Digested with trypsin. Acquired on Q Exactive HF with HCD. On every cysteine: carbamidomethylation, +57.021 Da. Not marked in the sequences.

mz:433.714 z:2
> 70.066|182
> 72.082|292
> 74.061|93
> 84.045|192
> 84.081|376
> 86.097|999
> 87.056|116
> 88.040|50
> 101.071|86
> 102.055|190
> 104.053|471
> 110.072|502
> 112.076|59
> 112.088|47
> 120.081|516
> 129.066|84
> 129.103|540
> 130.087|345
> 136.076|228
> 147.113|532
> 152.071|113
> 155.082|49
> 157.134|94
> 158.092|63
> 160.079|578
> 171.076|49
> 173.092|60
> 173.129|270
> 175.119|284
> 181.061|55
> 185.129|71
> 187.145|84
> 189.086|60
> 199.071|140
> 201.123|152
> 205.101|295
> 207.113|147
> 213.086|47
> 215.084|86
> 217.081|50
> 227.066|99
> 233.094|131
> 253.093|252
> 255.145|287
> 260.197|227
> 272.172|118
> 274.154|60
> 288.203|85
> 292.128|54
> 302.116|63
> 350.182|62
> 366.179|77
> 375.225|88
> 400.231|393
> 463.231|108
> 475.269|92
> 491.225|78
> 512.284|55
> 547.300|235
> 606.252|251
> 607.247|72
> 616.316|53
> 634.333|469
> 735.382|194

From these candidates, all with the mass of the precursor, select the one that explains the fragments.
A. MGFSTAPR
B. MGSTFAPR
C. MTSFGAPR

C fits best.

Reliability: 0.99
Fragment annotation: 70.066 (P immonium) | 74.061 (T immonium) | 104.053 (M immonium) | 112.088 (R-NH3 immonium) | 120.081 (F immonium) | 158.092 (y1-NH3) | 175.119 (y1) | 205.101 (a2) | 215.084 (b2-H2O) | 233.094 (b2) | 255.145 (y2-NH3) | 272.172 (y2) | 274.154 (y5^2) | 292.128 (internal-SFG) | 302.116 (b3-H2O) | 400.231 (y4) | 547.300 (y5) | 616.316 (y6-H2O) | 634.333 (y6) | 735.382 (y7)